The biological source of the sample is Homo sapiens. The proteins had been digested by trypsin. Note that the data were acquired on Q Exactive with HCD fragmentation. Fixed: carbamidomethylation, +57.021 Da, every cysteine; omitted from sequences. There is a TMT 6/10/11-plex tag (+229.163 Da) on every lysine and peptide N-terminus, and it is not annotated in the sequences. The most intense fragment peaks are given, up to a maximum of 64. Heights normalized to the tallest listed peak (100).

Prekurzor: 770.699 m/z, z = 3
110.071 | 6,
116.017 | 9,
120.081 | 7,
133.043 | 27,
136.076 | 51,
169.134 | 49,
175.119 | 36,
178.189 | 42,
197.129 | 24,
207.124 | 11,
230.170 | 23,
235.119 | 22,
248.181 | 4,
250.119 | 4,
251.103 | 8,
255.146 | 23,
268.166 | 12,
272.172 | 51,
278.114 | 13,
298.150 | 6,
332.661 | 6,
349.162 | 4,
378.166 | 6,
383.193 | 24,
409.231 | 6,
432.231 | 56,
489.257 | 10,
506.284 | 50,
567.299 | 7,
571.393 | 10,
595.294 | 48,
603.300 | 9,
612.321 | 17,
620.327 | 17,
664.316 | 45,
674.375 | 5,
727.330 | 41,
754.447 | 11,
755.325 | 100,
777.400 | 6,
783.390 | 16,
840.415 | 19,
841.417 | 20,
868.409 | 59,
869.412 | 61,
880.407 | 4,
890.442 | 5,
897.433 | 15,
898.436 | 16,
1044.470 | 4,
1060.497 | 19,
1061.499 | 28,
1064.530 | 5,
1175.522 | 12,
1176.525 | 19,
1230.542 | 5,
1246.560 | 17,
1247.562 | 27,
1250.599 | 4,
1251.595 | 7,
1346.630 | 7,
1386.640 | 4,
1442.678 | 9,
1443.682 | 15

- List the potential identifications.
  SDYCLPVADYNYNPHPR, near certain

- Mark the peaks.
  755.33	b4
869.41	b5 M+1
868.41	b5
432.23	b2
272.17	y2
136.08	imm. Y
506.28	y4
169.13	int(PV-28)
595.29	b3
664.32	y11-18^2
727.33	a4
175.12	y1
133.04	imm. C(cam)
197.13	int(PV)
383.19	int(PVAD)
230.17	tag ion
255.15	y2-17
235.12	int(PH)
841.42	a5 M+1
840.42	a5
1060.50	y8
620.33	y5
1246.56	y10
898.44	y7 M+1
783.39	y6
1443.68	y12 M+1
897.43	y7
278.11	int(YN)
1175.52	y9
268.17	int(PVA)
207.12	int(PH-28)
489.26	y4-17
603.30	y5-17
1442.68	y12
567.30	a3
409.23	y3
110.07	imm. H
1064.53	b7
1250.60	b9
880.41	y7-17
349.16	int(NPH)
250.12	int(YN-28)

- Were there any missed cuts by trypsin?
  None present.

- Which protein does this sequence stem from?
  Isoform 2 of Synaptopodin-2 (SYNPO2, Q9UMS6-2), residues 1239 to 1255.

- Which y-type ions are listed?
  y1, y2, y3, y4, y5, y6, y7, y8, y9, y10 and y12.

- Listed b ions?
  b2, b3, b4, b5, b7 and b9.